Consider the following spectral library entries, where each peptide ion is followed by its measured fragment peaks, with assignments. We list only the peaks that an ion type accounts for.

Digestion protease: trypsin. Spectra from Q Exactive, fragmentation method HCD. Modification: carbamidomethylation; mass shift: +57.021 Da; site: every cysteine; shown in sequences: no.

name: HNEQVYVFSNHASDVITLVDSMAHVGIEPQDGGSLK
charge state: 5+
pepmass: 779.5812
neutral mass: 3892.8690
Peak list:
  104.0530 -- 9 (imm M)
  110.0712 -- 93 (imm H)
  120.0806 -- 100 (imm F)
  129.1025 -- 19 (y1-H2O)
  130.0864 -- 19 (y1-NH3)
  136.0754 -- 49 (imm Y)
  147.1130 -- 21 (y1)
  187.1435 -- 33 (internal IT-CO)
  197.1284 -- 14 (internal IT-H2O)
  215.1400 -- 16 (internal IT)
  226.1188 -- 18 (internal PQ)
  235.1072 -- 11 (internal FS)
  252.1078 -- 32 (b2)
  401.2085 -- 73 (y8²⁺)
  461.2703 -- 37 (y5)
  576.2969 -- 59 (y6)
  608.2786 -- 28 (b5)
  668.8469 -- 10 (y13²⁺)
  678.3098 -- 11 (b11²⁺)
  687.3265 -- 10 (y7-NH3)
  704.3597 -- 11 (y7)
  713.8260 -- 12 (b12²⁺)
  771.3416 -- 11 (b6)
  801.4053 -- 62 (y8)
  806.3421 -- 10 (b14-NH3²⁺)
  813.3969 -- 17 (y16²⁺)
  814.8541 -- 94 (b14²⁺)
  864.3883 -- 79 (b15²⁺)
  870.4095 -- 15 (b7)
  870.9014 -- 20 (y17²⁺)
  911.4407 -- 11 (y18-H2O²⁺)
  911.9341 -- 14 (b16-H2O²⁺)
  920.4440 -- 25 (y18²⁺)
  920.9426 -- 43 (b16²⁺)
  930.4490 -- 12 (y9)
  962.4528 -- 50 (b17-H2O²⁺)
  976.9852 -- 15 (y19²⁺)
  1027.9998 -- 18 (b18²⁺)
  1100.5404 -- 23 (y11)
P(correct): 0.99

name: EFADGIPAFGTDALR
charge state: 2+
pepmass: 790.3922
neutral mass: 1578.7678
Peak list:
  102.0553 -- 3 (a1)
  120.0806 -- 36 (imm F)
  141.1015 -- 4 (internal PA-CO)
  143.1176 -- 9 (internal GI-CO)
  169.0967 -- 8 (internal PA)
  171.1124 -- 7 (internal GI)
  175.1185 -- 14 (y1)
  187.0703 -- 6 (internal AD)
  219.1132 -- 3 (internal FA)
  244.0919 -- 17 (internal ADG)
  249.1226 -- 15 (a2)
  259.1076 -- 5 (b2-H2O)
  277.1182 -- 7 (b2)
  286.1403 -- 4 (internal DGI)
  300.1555 -- 3 (internal DAL)
  330.1395 -- 6 (b3-H2O)
  334.1385 -- 5 (internal FAD)
  359.2379 -- 12 (y3)
  445.1705 -- 7 (b4-H2O)
  474.2557 -- 4 (y9²⁺)
  502.1906 -- 7 (b5-H2O)
  520.2029 -- 4 (b5)
  632.3385 -- 7 (y6)
  779.4050 -- 8 (y7)
  850.4351 -- 3 (y8)
  947.4911 -- 100 (y9)
  1117.5928 -- 4 (y11)
P(correct): 0.99

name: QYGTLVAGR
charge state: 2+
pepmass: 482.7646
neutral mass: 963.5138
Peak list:
  131.0809 -- 28 (internal GT-CO)
  136.0751 -- 29 (imm Y)
  141.0655 -- 13 (internal GT-H2O)
  158.0917 -- 17 (y1-NH3)
  159.0750 -- 7 (internal GT)
  175.1185 -- 25 (y1)
  185.1646 -- 9 (internal LV-CO)
  187.1434 -- 8 (internal TL-CO)
  213.1577 -- 6 (internal LV)
  215.1133 -- 21 (y2-NH3)
  215.1370 -- 6 (internal TL)
  232.1393 -- 20 (y2)
  254.1489 -- 17 (internal GTL-H2O)
  264.1337 -- 32 (a2)
  272.1596 -- 7 (internal GTL)
  274.1175 -- 19 (b2-H2O)
  275.1018 -- 14 (b2-NH3)
  286.1501 -- 15 (y3-NH3)
  303.1763 -- 64 (y3)
  331.1396 -- 6 (b3-H2O)
  332.1219 -- 6 (b3-NH3)
  385.2167 -- 8 (y4-NH3)
  402.2446 -- 84 (y4)
  433.1699 -- 21 (b4-NH3)
  473.7577 -- 58 (prec-H2O²⁺)
  515.3290 -- 42 (y5)
  616.3721 -- 18 (y6)
  673.3965 -- 100 (y7)
  836.4529 -- 10 (y8)
P(correct): 0.99

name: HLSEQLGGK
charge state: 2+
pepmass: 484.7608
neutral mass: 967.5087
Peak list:
  101.0708 -- 4 (imm Q)
  101.1078 -- 2 (imm K)
  102.0551 -- 13 (imm E)
  110.0712 -- 100 (imm H)
  129.1018 -- 70 (y1-H2O)
  130.0859 -- 14 (y1-NH3)
  147.1124 -- 23 (y1)
  186.1229 -- 5 (y2-H2O)
  187.1069 -- 2 (y2-NH3)
  204.1336 -- 12 (y2)
  217.0815 -- 5 (internal SE)
  223.1543 -- 51 (a2)
  240.0980 -- 2 (internal EQ-H2O)
  251.1491 -- 42 (b2)
  258.1075 -- 4 (internal EQ)
  261.1545 -- 27 (y3)
  327.1285 -- 2 (internal SEQ-H2O)
  338.1827 -- 2 (b3)
  345.1390 -- 8 (internal SEQ)
  371.1895 -- 10 (internal EQL)
  374.2386 -- 13 (y4)
  449.2091 -- 3 (b4-H2O)
  458.2237 -- 4 (internal LSEQ)
  502.2917 -- 3 (y5)
  595.2835 -- 8 (b5)
  631.3322 -- 3 (y6)
  708.3654 -- 3 (b6)
  718.3700 -- 34 (y7)
  831.4534 -- 16 (y8)
P(correct): 0.99

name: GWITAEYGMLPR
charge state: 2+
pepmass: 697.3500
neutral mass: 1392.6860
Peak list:
  102.0554 -- 2 (imm E)
  104.0533 -- 5 (imm M)
  112.0869 -- 3 (imm R-NH3)
  136.0755 -- 12 (imm Y)
  145.0972 -- 4 (internal TA-CO)
  155.0813 -- 3 (internal TA-H2O)
  158.0929 -- 3 (y1-NH3)
  159.0914 -- 15 (imm W)
  173.0915 -- 7 (internal TA)
  175.1187 -- 10 (y1)
  187.1437 -- 12 (internal IT-CO)
  197.1280 -- 5 (internal IT-H2O)
  201.0866 -- 3 (internal AE)
  215.1382 -- 17 (internal IT)
  216.1126 -- 36 (a2)
  226.0970 -- 2 (b2-H2O)
  244.1074 -- 100 (b2)
  255.1447 -- 16 (y2-NH3)
  272.1710 -- 24 (y2)
  357.1908 -- 5 (b3)
  385.2547 -- 9 (y3)
  458.2346 -- 5 (b4)
  511.2606 -- 3 (b5-H2O)
  516.2954 -- 2 (y4)
  573.3165 -- 19 (y5)
  736.3785 -- 28 (y6)
  865.4188 -- 20 (y7)
  936.4577 -- 24 (y8)
  1019.4886 -- 3 (y9-H2O)
  1037.5040 -- 38 (y9)
  1150.5884 -- 9 (y10)
P(correct): 0.99